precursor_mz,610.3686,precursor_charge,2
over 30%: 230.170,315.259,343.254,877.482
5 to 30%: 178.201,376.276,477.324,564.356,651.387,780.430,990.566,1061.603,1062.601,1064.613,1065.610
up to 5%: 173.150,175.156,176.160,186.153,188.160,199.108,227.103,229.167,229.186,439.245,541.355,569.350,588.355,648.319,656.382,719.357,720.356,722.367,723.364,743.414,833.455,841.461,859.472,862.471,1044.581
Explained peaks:
mz,ion
376.276,y1 +K(tmt)
477.324,y2 +T
564.356,y3 +S
651.387,y4 +S
780.430,y5 +E
877.482,y6 +P
439.245,y6++
343.254,b1 +(tmt)-L
569.350,b3 +PE
656.382,b4 +S
743.414,b5 +S
859.472,y6-H2O
315.259,a1
541.355,a3
199.108,int(PE-CO)
227.103,int(PE)
230.170,intact tag
Proposed peptides:
1. (tmt)-LPESSTK(tmt) (0.95)
Share of listed intensity explained: 75%; Bonds covered: 6 of 6; Measured neutral mass: 1218.723 Da; Residues whose order the peaks leave open: none

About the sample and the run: The sample originates from Mus musculus. Sample details: run type: fraction series; material: liver; genotype: Hlcs floxed; time: 24 h fasted; tmt mix: eGFP-injected control and iCre-injected Hlcs liver knockout; fraction: 4. Digestion was done with trypsin. Acquisition: HCD on Orbitrap Fusion Lumos.